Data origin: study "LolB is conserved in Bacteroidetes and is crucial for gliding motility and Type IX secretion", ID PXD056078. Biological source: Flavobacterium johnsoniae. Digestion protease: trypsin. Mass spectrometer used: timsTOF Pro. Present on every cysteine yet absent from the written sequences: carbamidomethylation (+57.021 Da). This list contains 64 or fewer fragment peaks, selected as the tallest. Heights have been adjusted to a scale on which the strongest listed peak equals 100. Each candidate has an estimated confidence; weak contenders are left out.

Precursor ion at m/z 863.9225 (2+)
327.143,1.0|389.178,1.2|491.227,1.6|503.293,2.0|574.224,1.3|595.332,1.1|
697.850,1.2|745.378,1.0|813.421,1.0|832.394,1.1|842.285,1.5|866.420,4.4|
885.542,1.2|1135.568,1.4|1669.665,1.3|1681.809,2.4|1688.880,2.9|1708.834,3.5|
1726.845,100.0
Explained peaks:
m/z 885.542: y8
m/z 1135.568: y10
m/z 697.850: y13 2+
m/z 491.227: b5
m/z 1726.845: precursor
Call: ANFTGTPDGLIVIENK plus a calcium ion in place of two protons (+37.947 Da), site not determined 40%
Neutral mass: 1725.830 Da